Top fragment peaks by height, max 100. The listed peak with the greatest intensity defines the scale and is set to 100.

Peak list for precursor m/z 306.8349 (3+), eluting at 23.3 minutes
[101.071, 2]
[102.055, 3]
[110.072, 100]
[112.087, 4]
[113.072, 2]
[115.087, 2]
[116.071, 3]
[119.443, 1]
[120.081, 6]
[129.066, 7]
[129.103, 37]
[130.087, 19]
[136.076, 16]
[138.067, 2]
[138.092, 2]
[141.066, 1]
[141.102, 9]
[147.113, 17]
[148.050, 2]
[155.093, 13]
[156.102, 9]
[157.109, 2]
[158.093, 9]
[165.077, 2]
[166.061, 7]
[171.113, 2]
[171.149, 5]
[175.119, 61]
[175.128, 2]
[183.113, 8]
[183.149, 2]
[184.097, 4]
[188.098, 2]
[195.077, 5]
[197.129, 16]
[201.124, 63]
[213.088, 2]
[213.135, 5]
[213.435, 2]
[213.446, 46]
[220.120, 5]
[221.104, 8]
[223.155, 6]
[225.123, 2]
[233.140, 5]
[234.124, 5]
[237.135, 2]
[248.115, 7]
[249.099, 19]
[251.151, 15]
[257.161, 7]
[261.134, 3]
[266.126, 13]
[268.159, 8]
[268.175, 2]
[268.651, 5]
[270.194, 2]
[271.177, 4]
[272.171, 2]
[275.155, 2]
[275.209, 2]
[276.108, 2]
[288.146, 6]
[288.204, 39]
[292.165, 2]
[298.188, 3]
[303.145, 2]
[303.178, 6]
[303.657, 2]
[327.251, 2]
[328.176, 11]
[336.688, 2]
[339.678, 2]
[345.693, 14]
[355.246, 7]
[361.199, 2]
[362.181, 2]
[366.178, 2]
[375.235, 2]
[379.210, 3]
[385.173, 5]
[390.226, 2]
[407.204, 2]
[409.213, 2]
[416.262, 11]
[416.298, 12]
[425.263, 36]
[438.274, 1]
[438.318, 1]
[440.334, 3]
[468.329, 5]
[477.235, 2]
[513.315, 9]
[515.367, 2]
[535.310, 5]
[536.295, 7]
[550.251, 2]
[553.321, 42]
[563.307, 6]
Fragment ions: 175.119 is y1, 288.204 is y2, 425.263 is y3, 213.135 is y3++, 553.321 is y4, 345.693 is y5++, 366.178 is b3, 157.109 is y1-H2O, 158.093 is y1-NH3, 270.194 is y2-H2O, 271.177 is y2-NH3, 535.310 is y4-H2O, 536.295 is y4-NH3, 268.651 is y4-NH3++, 201.124 is a2, 223.155 is int(LH-CO), 251.151 is int(LH), 266.126 is int(HQ), 379.210 is int(LHQ), 101.071 is immonium Q, 110.072 is immonium H, 112.087 is immonium R-NH3
Peptide matches:
1) DLHQHLR: secure, 98%
Mods: none; Molecular formula: C39H63N15O11; Error: -0.3 ppm; Share of listed intensity explained: 49%; Bond coverage: 5 of 6; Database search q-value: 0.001; Neutral mass: 917.483 Da

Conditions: Recorded for this sample: material: SDS-PAGE gel band of immunoprecipitate; treatment: immunoprecipitation with monoclonal antibody; extract: antibody pull-down, in-gel digest. The protease here was trypsin. For these spectra the fragmentation method was HCD.